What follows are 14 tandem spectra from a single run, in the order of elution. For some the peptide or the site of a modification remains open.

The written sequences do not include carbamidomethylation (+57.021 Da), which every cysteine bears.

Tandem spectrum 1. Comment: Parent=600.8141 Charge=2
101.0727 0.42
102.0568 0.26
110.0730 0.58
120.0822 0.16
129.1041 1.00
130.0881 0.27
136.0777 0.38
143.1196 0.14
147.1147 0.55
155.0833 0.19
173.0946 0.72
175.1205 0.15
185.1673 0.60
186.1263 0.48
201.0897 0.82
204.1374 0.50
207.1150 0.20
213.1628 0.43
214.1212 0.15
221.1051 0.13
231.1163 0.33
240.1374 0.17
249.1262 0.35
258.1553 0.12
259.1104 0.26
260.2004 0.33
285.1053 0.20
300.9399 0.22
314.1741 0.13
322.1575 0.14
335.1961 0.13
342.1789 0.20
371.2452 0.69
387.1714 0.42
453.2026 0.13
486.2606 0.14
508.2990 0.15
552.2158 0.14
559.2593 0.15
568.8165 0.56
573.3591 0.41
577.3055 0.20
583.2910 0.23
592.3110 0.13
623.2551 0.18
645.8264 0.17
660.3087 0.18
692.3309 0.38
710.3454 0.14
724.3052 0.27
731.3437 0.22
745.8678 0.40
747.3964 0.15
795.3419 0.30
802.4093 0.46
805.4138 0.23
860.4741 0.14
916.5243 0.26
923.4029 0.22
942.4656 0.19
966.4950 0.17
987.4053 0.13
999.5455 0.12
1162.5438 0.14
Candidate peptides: {"HM[+15.9949]AIEAATGVGK": 0.90}
Order not shown by the fragments: H1-M2, A3-V10
Peak annotations: 147.1147 (y1) | 204.1374 (y2) | 916.5243 (y10) | 285.1053 (b2) | 130.0881 (y1-NH3) | 999.5455 (y11-CH4SO) | 221.1051 (b2-CH4SO) | 110.0730 (Imm-H)

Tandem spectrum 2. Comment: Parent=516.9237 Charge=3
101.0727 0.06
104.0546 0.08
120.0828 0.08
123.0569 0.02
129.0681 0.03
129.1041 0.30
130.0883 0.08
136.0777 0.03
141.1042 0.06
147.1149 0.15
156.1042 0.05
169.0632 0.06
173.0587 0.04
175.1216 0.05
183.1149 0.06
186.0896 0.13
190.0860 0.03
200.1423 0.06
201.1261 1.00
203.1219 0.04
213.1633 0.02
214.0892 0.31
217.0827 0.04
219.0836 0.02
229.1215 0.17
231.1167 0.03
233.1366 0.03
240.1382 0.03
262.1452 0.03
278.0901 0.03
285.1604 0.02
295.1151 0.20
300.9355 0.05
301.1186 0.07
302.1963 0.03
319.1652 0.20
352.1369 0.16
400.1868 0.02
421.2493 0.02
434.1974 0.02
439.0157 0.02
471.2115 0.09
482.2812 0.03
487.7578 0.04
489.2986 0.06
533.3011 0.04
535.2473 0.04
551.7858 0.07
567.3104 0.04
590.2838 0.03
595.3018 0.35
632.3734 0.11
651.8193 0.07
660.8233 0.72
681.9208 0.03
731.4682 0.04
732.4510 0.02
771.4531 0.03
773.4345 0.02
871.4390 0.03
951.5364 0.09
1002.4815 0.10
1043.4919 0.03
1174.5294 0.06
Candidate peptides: {"DIMSQSRPVTDGDK": 0.90}
Order not shown by the fragments: D1-I2, S6-V9
Peak annotations: 147.1149 (y1) | 262.1452 (y2) | 319.1652 (y3) | 434.1974 (y4) | 535.2473 (y5) | 487.7578 (y9(2+)) | 551.7858 (y10(2+)) | 595.3018 (y11(2+)) | 660.8233 (y12(2+)) | 229.1215 (b2) | 129.1041 (y1-H2O) | 130.0883 (y1-NH3) | 651.8193 (y12-H2O(2+)) | 201.1261 (a2) | 217.0827 (internal TD) | 219.0836 (internal MS) | 101.0727 (Imm-Q) | 104.0546 (Imm-M)
Likely also present: DGQVVDVTAK, 2+, precursor 516.28. Ions: 173.0587 (b2) | 301.1186 (b3) | 400.1868 (b4) | 533.3011 (y5) | 632.3734 (y6)

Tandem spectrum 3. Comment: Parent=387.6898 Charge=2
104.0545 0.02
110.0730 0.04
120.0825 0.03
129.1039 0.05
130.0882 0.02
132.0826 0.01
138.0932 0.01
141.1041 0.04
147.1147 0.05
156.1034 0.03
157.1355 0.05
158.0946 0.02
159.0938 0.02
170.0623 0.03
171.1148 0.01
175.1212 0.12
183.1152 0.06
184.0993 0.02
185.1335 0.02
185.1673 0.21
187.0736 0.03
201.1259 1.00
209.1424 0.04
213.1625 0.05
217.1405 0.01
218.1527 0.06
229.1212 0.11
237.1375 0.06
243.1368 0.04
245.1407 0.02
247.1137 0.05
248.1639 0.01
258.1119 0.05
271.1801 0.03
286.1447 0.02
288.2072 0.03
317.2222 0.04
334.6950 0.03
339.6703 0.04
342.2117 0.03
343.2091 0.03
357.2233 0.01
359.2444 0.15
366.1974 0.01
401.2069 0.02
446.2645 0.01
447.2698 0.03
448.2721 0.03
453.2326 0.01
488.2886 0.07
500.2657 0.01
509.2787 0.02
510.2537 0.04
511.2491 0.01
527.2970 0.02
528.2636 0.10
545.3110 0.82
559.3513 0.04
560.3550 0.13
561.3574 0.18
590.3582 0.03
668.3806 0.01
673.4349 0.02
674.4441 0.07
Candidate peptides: {"HVFSGPM": 0.55}
Peak annotations: 247.1137 (y2) | 237.1375 (b2) | 528.2636 (b5) | 366.1974 (b3-H2O) | 453.2326 (b4-H2O) | 510.2537 (b5-H2O) | 209.1424 (a2) | 104.0545 (Imm-M) | 110.0730 (Imm-H) | 120.0825 (Imm-F)

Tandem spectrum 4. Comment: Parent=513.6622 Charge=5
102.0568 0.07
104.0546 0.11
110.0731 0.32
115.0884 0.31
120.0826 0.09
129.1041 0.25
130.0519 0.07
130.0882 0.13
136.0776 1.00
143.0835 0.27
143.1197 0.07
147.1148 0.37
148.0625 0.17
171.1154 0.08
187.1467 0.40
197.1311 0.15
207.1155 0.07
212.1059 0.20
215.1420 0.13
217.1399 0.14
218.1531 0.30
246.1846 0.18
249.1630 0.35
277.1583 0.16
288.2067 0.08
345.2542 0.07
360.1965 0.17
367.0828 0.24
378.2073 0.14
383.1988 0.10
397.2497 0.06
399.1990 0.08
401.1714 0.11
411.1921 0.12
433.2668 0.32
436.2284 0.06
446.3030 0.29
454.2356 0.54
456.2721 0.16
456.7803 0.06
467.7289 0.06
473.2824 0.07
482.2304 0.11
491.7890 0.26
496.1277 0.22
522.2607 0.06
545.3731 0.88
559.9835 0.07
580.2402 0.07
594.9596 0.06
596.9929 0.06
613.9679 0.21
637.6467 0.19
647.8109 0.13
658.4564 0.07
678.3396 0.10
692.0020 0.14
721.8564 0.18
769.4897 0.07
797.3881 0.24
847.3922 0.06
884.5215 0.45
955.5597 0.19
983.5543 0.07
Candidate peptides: {"LYTIYAGPDHIEGTVHPTHEDAK": 0.90}
Order not shown by the fragments: L1-Y2, P8-V15, P17-D21
Peak annotations: 147.1148 (y1) | 218.1531 (y2) | 797.3881 (y7) | 399.1990 (y7(2+)) | 467.7289 (y8(2+)) | 594.9596 (y16(3+)) | 613.9679 (y17(3+)) | 637.6467 (y18(3+)) | 692.0020 (y19(3+)) | 277.1583 (b2) | 378.2073 (b3) | 129.1041 (y1-H2O) | 130.0882 (y1-NH3) | 360.1965 (b3-H2O) | 473.2824 (b4-H2O) | 678.3396 (b12-H2O(2+)) | 249.1630 (a2) | 580.2402 (internal PTHED) | 102.0568 (Imm-E) | 110.0731 (Imm-H) | 136.0776 (Imm-Y)

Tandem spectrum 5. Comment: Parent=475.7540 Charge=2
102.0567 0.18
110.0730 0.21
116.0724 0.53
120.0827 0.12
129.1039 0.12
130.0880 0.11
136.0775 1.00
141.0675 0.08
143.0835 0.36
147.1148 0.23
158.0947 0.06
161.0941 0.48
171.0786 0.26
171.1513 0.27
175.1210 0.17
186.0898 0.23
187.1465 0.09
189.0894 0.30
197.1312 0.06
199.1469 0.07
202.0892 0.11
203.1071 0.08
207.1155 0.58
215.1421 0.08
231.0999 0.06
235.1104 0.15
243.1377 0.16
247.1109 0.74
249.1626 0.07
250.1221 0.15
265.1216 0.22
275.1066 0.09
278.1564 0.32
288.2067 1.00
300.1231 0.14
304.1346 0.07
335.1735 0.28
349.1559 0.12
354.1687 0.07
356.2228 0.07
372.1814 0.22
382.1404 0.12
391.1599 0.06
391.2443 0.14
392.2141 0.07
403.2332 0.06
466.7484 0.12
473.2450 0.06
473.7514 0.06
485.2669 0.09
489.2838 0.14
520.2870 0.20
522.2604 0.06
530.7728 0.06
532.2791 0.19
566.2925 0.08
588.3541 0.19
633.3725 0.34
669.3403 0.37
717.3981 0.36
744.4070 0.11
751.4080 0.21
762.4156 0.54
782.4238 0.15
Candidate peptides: {"STEIEIMK": 0.99}
Order not shown by the fragments: S1-T2
Peak annotations: 147.1148 (y1) | 278.1564 (y2) | 391.2443 (y3) | 520.2870 (y4) | 633.3725 (y5) | 762.4156 (y6) | 189.0894 (b2) | 129.1039 (y1-H2O) | 130.0880 (y1-NH3) | 744.4070 (y6-H2O) | 171.0786 (b2-H2O) | 300.1231 (b3-H2O) | 161.0941 (a2) | 466.7484 (p-H2O(2+)) | 354.1687 (internal EIE-H2O) | 356.2228 (internal IEI) | 372.1814 (internal EIE) | 485.2669 (internal EIEI) | 102.0567 (Imm-E)
Likely also present: EYANYLHEDLR, 3+, precursor 474.90. Ions: 175.1210 (y1) | 288.2067 (y2) | 403.2332 (y3) | 532.2791 (y4) | 669.3403 (y5) | 782.4238 (y6)

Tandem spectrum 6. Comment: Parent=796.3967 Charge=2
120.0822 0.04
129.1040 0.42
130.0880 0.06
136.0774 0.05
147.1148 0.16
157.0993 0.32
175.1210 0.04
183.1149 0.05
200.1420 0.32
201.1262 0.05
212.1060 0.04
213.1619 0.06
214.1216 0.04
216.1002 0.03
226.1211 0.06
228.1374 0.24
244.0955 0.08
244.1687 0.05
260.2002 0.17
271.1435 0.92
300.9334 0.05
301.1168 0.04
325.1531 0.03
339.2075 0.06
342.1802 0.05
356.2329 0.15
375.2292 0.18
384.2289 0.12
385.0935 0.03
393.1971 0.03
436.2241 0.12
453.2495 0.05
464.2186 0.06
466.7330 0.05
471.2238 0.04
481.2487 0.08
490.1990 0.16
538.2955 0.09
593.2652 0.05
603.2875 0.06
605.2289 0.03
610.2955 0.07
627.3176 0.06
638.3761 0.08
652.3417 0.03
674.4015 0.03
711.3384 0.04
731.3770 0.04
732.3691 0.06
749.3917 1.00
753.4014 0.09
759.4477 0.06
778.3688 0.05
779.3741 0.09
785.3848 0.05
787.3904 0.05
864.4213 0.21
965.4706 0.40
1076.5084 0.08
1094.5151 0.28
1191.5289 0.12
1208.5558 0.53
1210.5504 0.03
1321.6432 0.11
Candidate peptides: {"GVNLNETDPNYDLK": 0.99}
Order not shown by the fragments: G1-V2
Peak annotations: 147.1148 (y1) | 260.2002 (y2) | 375.2292 (y3) | 538.2955 (y4) | 652.3417 (y5) | 749.3917 (y6) | 864.4213 (y7) | 965.4706 (y8) | 1094.5151 (y9) | 1208.5558 (y10) | 1321.6432 (y11) | 157.0993 (b2) | 271.1435 (b3) | 384.2289 (b4) | 627.3176 (b6) | 130.0880 (y1-NH3) | 731.3770 (y6-H2O) | 732.3691 (y6-NH3) | 1076.5084 (y9-H2O) | 1191.5289 (y10-NH3) | 481.2487 (b5-NH3) | 610.2955 (b6-NH3) | 711.3384 (b7-NH3) | 129.1040 (a2) | 356.2329 (a4) | 787.3904 (p-H2O(2+)) | 200.1420 (internal NL-CO) | 212.1060 (internal PN) | 214.1216 (internal VN) | 216.1002 (internal NE-CO) | 228.1374 (internal NL) | 244.0955 (internal NE) | 342.1802 (internal NLN) | 471.2238 (internal NLNE) | 490.1990 (internal DPNY) | 603.2875 (internal PNYDL) | 136.0774 (Imm-Y)

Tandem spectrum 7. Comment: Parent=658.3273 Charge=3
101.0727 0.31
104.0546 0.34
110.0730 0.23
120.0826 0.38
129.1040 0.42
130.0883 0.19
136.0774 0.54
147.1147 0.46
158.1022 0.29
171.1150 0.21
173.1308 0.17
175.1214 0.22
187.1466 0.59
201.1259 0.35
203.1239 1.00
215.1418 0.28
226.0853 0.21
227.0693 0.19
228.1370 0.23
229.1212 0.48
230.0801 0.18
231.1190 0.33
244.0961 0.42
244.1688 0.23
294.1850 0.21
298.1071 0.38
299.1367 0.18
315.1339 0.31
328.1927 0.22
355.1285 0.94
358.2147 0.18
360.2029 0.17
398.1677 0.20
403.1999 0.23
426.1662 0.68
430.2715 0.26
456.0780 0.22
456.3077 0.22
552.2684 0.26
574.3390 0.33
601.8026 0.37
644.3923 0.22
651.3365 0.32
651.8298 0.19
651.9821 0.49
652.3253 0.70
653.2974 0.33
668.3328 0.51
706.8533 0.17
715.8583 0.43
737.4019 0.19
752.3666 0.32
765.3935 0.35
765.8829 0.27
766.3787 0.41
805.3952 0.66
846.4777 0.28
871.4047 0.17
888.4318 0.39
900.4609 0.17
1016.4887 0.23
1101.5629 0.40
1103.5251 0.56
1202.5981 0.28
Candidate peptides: {"[-17.0265]-QDAGAVEVVSGATHSSEAFK": 0.90}
Order not shown by the fragments: Q1-D2, V6-T13, S15-A18
Peak annotations: 147.1147 (y1) | 294.1850 (y2) | 668.3328 (y6) | 805.3952 (y7) | 403.1999 (y7(2+)) | 227.0693 (b2) | 298.1071 (b3) | 355.1285 (b4) | 426.1662 (b5) | 129.1040 (y1-H2O) | 130.0883 (y1-NH3) | 888.4318 (y8-H2O) | 1016.4887 (y10-H2O) | 1103.5251 (y11-H2O) | 552.2684 (y11-H2O(2+)) | 1202.5981 (y12-H2O) | 601.8026 (y12-H2O(2+)) | 651.3365 (y13-H2O(2+)) | 651.8298 (y13-NH3(2+)) | 715.8583 (y14-H2O(2+)) | 765.3935 (y15-H2O(2+)) | 765.8829 (y15-NH3(2+)) | 171.1150 (internal AV) | 201.1259 (internal VE-CO) | 228.1370 (internal GAV) | 229.1212 (internal VE) | 244.0961 (internal DAG) | 315.1339 (internal DAGA) | 328.1927 (internal VEV) | 101.0727 (Imm-Q) | 110.0730 (Imm-H) | 120.0826 (Imm-F) | 766.3787 (y15-NH3(2+) 13C)

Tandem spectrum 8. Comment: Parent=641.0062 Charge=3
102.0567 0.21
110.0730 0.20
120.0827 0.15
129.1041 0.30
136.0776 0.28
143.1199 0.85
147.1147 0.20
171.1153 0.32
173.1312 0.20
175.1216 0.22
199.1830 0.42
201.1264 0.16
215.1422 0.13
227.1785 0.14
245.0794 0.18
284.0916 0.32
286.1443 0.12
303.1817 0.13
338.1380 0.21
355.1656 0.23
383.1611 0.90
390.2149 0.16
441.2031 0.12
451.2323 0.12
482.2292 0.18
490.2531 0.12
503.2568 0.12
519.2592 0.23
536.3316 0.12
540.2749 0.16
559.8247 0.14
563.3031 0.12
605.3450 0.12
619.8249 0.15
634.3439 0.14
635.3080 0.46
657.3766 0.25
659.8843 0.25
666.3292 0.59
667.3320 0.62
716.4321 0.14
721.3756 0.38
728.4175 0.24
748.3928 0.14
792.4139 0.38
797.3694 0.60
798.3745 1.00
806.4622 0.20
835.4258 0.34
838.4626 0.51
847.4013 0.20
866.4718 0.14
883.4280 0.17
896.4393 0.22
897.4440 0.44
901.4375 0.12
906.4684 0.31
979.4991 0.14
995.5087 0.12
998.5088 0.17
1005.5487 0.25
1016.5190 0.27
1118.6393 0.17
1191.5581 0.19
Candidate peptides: {"LTHLAYSTEIASAM[+15.9949]LQR": 0.90}
Order not shown by the fragments: L1-T2, H3-A5, Y6-E9, M14-L15
Peak annotations: 175.1216 (y1) | 303.1817 (y2) | 563.3031 (y4) | 634.3439 (y5) | 721.3756 (y6) | 792.4139 (y7) | 215.1422 (b2) | 536.3316 (b5) | 1016.5190 (b9) | 657.3766 (y6-CH4SO) | 728.4175 (y7-CH4SO) | 998.5088 (b9-H2O) | 102.0567 (Imm-E) | 110.0730 (Imm-H) | 136.0776 (Imm-Y)

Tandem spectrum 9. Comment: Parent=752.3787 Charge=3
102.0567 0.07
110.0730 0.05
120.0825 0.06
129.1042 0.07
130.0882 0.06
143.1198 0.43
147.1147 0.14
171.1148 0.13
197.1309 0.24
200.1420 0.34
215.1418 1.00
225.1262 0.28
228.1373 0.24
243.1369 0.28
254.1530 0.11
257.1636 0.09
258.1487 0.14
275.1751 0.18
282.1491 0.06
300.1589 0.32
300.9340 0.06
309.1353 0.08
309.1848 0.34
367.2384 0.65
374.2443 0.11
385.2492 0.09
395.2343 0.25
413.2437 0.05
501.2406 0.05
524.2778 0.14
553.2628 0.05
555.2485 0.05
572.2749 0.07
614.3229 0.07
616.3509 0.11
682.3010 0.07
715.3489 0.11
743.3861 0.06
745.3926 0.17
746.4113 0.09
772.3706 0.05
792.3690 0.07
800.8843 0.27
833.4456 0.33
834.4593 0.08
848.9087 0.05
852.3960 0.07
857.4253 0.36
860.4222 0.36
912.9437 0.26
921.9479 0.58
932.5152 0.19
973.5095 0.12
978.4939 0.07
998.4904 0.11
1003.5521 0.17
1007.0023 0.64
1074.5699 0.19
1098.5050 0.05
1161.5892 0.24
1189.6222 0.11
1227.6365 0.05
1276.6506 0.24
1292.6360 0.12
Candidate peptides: {"ELGIELGNHMSTIDENQVQK": 0.99}
Order not shown by the fragments: E1-L2, S11-T12, N16-Q17
Peak annotations: 147.1147 (y1) | 275.1751 (y2) | 374.2443 (y3) | 616.3509 (y5) | 745.3926 (y6) | 860.4222 (y7) | 973.5095 (y8) | 1161.5892 (y10) | 1292.6360 (y11) | 715.3489 (y12(2+)) | 772.3706 (y13(2+)) | 800.8843 (y14(2+)) | 857.4253 (y15(2+)) | 921.9479 (y16(2+)) | 978.4939 (y17(2+)) | 1007.0023 (y18(2+)) | 243.1369 (b2) | 300.1589 (b3) | 413.2437 (b4) | 129.1042 (y1-H2O) | 130.0882 (y1-NH3) | 257.1636 (y2-H2O) | 258.1487 (y2-NH3) | 792.3690 (y14-NH3(2+)) | 848.9087 (y15-NH3(2+)) | 912.9437 (y16-H2O(2+)) | 998.4904 (y18-NH3(2+)) | 225.1262 (b2-H2O) | 282.1491 (b3-H2O) | 395.2343 (b4-H2O) | 524.2778 (b5-H2O) | 102.0567 (a1) | 215.1418 (a2) | 385.2492 (a4) | 143.1198 (internal LG-CO) | 171.1148 (internal LG) | 309.1353 (internal GNH) | 110.0730 (Imm-H)
Likely also present: NLSDAAVSTVEIER, 2+, precursor 752.40. Ions: 228.1373 (b2) | 501.2406 (b5) | 572.2749 (b6) | 746.4113 (y6) | 833.4456 (y7) | 932.5152 (y8) | 1003.5521 (y9) | 1189.6222 (y11) | 1276.6506 (y12)

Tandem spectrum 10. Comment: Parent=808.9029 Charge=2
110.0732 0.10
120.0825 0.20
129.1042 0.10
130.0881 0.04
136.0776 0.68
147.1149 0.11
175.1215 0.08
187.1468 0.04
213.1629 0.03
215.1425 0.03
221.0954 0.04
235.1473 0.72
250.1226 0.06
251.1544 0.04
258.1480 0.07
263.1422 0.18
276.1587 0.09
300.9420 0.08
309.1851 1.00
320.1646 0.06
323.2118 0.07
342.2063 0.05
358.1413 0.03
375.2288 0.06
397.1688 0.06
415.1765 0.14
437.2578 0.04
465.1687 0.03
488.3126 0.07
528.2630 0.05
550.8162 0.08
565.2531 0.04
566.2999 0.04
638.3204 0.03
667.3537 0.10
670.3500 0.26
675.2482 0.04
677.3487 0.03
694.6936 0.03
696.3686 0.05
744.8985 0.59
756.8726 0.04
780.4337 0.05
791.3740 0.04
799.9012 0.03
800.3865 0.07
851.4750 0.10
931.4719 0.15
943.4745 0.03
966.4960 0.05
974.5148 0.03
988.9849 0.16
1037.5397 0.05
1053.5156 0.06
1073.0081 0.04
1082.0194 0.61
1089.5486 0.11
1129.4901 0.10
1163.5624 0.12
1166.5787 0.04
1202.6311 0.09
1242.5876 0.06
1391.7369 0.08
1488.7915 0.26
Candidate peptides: {"NYHLDEELDIVEK": 0.99}
Order not shown by the fragments: N1-Y2, E6-D9
Peak annotations: 147.1149 (y1) | 276.1587 (y2) | 375.2288 (y3) | 488.3126 (y4) | 974.5148 (y8) | 1089.5486 (y9) | 1202.6311 (y10) | 670.3500 (y11(2+)) | 415.1765 (b3) | 528.2630 (b4) | 1129.4901 (b9) | 565.2531 (b9(2+)) | 1242.5876 (b10) | 129.1042 (y1-H2O) | 130.0881 (y1-NH3) | 258.1480 (y2-H2O) | 397.1688 (b3-H2O) | 250.1226 (a2) | 799.9012 (p-H2O(2+)) | 800.3865 (p-NH3(2+)) | 342.2063 (internal LDI) | 110.0732 (Imm-H) | 136.0776 (Imm-Y)

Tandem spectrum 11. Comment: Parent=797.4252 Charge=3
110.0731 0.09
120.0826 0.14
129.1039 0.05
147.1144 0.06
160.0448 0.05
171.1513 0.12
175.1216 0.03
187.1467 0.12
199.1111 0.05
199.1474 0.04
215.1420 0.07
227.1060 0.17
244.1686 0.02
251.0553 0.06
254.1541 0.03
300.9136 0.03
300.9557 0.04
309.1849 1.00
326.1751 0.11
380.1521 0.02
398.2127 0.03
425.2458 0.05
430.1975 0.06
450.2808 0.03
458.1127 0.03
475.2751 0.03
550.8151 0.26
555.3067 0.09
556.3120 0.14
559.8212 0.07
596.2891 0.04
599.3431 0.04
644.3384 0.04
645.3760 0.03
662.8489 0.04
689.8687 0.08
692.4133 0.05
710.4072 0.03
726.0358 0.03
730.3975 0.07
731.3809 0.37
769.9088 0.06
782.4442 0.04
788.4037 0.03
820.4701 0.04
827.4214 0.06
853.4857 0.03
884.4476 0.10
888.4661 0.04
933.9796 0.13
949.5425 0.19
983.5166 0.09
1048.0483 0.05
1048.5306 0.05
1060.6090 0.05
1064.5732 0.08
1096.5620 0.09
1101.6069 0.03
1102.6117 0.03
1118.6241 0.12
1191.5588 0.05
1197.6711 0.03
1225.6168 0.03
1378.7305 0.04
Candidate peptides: {"VVPEVVNDTIVNEEAHQTIQR": 0.90}
Order not shown by the fragments: T9-I10, N12-A15, Q17-Q20
Peak annotations: 175.1216 (y1) | 645.3760 (y5) | 782.4442 (y6) | 1225.6168 (y10) | 662.8489 (y11(2+)) | 769.9088 (y13(2+)) | 827.4214 (y14(2+)) | 884.4476 (y15(2+)) | 933.9796 (y16(2+)) | 983.5166 (y17(2+)) | 1048.0483 (y18(2+)) | 1096.5620 (y19(2+)) | 731.3809 (y19(3+)) | 199.1474 (b2) | 425.2458 (b4) | 171.1513 (a2) | 110.0731 (Imm-H)
Likely also present: TLSGGIDPAAFYRPK, 2+, precursor 796.94. Ions: 147.1144 (y1) | 215.1420 (b2) | 244.1686 (y2) | 710.4072 (y5) | 949.5425 (y8) | 1064.5732 (y9) | 1378.7305 (y13)

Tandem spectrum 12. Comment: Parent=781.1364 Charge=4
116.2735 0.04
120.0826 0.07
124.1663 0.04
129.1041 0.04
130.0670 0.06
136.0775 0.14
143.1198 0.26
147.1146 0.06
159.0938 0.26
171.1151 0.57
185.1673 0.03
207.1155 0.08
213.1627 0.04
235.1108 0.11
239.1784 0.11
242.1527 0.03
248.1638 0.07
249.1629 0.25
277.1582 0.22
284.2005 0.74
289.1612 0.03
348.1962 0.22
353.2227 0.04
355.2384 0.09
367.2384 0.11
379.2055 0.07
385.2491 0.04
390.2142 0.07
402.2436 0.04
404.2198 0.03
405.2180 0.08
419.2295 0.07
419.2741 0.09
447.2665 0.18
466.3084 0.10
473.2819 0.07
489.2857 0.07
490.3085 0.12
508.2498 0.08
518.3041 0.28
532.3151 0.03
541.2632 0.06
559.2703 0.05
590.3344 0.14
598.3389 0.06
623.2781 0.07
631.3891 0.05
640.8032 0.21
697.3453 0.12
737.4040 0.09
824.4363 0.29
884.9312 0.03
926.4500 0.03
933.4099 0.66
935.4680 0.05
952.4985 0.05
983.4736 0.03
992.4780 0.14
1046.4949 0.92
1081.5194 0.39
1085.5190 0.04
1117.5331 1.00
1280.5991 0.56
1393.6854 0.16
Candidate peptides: {"KANLGNPEPFFAHESETNWQSFTVTNR": 0.90}
Order not shown by the fragments: K1-N6, P9-E16, T17-N18, Q20-S21, T25-R27
Peak annotations: 390.2142 (y3) | 489.2857 (y4) | 590.3344 (y5) | 737.4040 (y6) | 952.4985 (y8) | 598.3389 (b6) | 348.1962 (b7(2+)) | 824.4363 (b8) | 884.9312 (b16(2+)) | 992.4780 (b18(2+)) | 1085.5190 (b19(2+)) | 935.4680 (y8-NH3) | 926.4500 (b17-H2O(2+)) | 983.4736 (b18-H2O(2+)) | 120.0826 (Imm-F) | 159.0938 (Imm-W)

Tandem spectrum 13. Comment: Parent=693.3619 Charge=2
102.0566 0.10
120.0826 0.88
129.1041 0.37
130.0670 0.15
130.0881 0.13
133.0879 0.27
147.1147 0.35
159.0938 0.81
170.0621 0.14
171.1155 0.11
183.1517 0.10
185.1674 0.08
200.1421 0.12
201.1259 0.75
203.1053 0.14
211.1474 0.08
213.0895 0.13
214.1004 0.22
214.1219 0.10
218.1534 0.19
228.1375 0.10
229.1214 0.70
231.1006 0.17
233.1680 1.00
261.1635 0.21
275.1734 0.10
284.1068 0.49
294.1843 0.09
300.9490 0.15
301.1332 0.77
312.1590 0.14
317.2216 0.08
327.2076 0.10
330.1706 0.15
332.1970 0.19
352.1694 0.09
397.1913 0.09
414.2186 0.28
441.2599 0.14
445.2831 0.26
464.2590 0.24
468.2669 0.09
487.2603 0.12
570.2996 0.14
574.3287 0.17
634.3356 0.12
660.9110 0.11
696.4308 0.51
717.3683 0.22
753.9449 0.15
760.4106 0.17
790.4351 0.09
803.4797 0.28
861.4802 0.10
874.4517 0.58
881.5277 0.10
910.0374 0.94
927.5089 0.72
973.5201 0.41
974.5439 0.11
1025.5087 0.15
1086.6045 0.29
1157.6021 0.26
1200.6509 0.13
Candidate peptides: {"VETEPIFEFFK": 0.99}
Order not shown by the fragments: V1-E2, P5-I6
Peak annotations: 147.1147 (y1) | 294.1843 (y2) | 441.2599 (y3) | 570.2996 (y4) | 717.3683 (y5) | 927.5089 (y7) | 464.2590 (y7(2+)) | 1157.6021 (y9) | 229.1214 (b2) | 330.1706 (b3) | 129.1041 (y1-H2O) | 130.0881 (y1-NH3) | 312.1590 (b3-H2O) | 201.1259 (a2) | 487.2603 (internal EPIF) | 634.3356 (internal PIFEF) | 102.0566 (Imm-E) | 120.0826 (Imm-F)

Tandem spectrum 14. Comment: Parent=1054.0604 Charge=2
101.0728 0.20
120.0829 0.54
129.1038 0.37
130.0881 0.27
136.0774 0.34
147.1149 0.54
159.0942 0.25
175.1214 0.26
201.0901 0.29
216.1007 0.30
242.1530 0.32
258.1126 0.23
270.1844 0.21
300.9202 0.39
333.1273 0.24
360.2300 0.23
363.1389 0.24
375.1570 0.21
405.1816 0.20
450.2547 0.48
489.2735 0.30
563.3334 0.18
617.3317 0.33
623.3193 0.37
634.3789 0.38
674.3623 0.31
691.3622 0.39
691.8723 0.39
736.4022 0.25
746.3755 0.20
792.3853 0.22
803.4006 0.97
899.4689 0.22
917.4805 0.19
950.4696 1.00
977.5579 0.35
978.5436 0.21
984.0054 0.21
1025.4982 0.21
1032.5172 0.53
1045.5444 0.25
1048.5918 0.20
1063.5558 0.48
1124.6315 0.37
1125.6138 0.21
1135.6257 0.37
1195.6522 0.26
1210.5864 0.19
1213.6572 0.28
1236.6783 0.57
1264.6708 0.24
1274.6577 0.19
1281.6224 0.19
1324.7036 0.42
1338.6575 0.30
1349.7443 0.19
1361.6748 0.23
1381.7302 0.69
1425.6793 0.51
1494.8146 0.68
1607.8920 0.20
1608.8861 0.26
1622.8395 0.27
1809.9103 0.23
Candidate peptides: {"INGSLGTDITSSEVVAIFQR": 0.90}
Order not shown by the fragments: I1-L5, G6-D8, S12-V15, F18-Q19
Peak annotations: 175.1214 (y1) | 450.2547 (y3) | 563.3334 (y4) | 634.3789 (y5) | 1048.5918 (y9) | 1135.6257 (y10) | 1236.6783 (y11) | 1349.7443 (y12) | 1622.8395 (y15) | 617.3317 (y5-NH3) | 803.4006 (y15-NH3(2+)) | 1045.5444 (p-NH3(2+)) | 101.0728 (Imm-Q) | 120.0829 (Imm-F)
Likely also present: VGIILASHGEFAEGILQSGAM[+15.9949]IFGEQENVK, 3+, precursor 1054.23. Ions: 147.1149 (y1) | 270.1844 (b3) | 360.2300 (y3) | 489.2735 (y4) | 746.3755 (y6) | 950.4696 (y8) | 977.5579 (b10) | 1063.5558 (y9) | 1124.6315 (b11) | 1210.5864 (y10) | 1324.7036 (b13) | 1338.6575 (y12) | 1381.7302 (b14) | 1425.6793 (y13) | 1494.8146 (b15) | 1607.8920 (b16)

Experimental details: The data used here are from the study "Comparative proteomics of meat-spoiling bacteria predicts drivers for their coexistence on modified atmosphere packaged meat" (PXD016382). Five meat-spoiling bacteria (Brochothrix thermosphacta and four lactic acid bacteria of the genera Carnobacterium and Leuconostoc) were grown in a meat simulation medium under constant aeration with air, 100% N2, 30% CO2/70% O2 or 30% CO2/70% N2. The study asks how oxygen and carbon dioxide reshape each species' proteome, using label-free quantitative proteomics of exponential-phase cells from triplicate cultures. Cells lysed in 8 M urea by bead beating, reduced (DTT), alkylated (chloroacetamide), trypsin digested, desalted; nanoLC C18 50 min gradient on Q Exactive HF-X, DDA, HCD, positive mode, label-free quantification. Sample details: material: bacterial cells; medium: meat simulation medium; time: exponential growth phase. Proteins were subjected to digestion with trypsin. The spectra come from Q Exactive HF-X, and fragmentation was by HCD.